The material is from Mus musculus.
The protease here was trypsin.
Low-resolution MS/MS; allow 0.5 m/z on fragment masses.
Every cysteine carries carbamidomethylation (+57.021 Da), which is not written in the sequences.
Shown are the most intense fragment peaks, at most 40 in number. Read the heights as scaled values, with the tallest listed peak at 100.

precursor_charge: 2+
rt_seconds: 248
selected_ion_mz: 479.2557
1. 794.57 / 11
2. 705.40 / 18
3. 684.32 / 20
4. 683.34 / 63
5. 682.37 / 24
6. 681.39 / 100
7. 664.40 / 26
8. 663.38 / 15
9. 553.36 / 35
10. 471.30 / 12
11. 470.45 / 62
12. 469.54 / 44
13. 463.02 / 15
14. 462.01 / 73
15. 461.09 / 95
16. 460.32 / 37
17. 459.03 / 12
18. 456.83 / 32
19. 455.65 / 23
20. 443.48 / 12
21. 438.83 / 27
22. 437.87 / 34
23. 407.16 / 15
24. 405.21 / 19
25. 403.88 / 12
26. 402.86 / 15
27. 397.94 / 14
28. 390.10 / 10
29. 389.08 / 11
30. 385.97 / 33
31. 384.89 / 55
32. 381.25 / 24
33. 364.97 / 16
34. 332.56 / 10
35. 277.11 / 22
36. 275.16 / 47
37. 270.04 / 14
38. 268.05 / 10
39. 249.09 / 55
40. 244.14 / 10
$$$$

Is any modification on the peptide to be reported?
None.

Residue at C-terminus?
Residue: lysine (K).

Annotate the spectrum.
- y2, 275.16
- y4, 553.36
- y5, 681.39
- y6, 794.57
- b2, 277.11
- b3, 405.21
- b5, 683.34
- y5-H2O, 663.38
- a2, 249.09
- precursor-H2O++, 470.45
- y5 13C, 682.37
- b5 13C, 684.32

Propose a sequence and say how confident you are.
YLQYDKK
P(correct): 99%

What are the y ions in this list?
y2, y4, y5 and y6.

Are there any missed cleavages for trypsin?
The missed-cleavage count is 1, with no cut after K6.

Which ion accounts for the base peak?
That's y5 at m/z 681.39, in other words the last 5 residues (QYDKK), charge 1+.

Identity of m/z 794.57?
The signal at m/z 794.57 corresponds to y6, namely the last 6 residues (LQYDKK), charge 1+.